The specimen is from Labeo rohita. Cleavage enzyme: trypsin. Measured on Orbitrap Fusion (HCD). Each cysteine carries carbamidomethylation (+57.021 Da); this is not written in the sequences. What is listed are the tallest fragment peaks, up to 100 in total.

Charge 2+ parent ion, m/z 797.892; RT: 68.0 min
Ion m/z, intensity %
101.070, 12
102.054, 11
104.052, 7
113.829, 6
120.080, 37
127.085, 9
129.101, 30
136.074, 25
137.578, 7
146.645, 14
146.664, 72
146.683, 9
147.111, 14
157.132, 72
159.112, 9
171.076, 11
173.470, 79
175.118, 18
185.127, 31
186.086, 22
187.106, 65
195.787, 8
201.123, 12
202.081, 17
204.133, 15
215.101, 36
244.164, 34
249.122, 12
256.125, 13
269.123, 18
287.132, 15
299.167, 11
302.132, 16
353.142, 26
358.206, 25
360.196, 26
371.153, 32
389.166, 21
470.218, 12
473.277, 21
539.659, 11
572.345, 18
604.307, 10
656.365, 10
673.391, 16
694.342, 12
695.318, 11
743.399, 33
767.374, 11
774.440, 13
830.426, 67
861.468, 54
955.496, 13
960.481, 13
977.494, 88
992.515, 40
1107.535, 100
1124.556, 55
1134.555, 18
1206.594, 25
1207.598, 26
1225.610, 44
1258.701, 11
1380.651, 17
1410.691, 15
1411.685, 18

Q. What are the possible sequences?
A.
- DVSSVDMSTTVLGQR (99%)

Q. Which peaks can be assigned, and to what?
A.
| m/z | ion |
|---|---|
| 1107.54 | y10 |
| 187.11 | a2 |
| 861.47 | y8 |
| 992.52 | y9 |
| 215.10 | b2 |
| 371.15 | b4-H2O |
| 360.20 | y3 |
| 1207.60 | y11+i |
| 1206.59 | y11 |
| 389.17 | b4 |
| 473.28 | y4 |
| 572.35 | y5 |
| 175.12 | y1 |
| 1380.65 | y13 |
| 673.39 | y6 |
| 302.13 | b3 |
| 774.44 | y7 |
| 470.22 | b5-H2O |
| 101.07 | Imm-Q |
| 299.17 | int(LGQ) |
| 656.37 | y6-NH3 |
| 104.05 | Imm-M |
Likely co-fragmented peptide: AIGQTFFSSGLQNPK, 2+, precursor 797.92. Ions: y1 147.11, b2 185.13, y2 244.16, y3 358.21, y7 743.40, y8 830.43, y9 977.49, y10 1124.56, y11 1225.61, y13 1410.69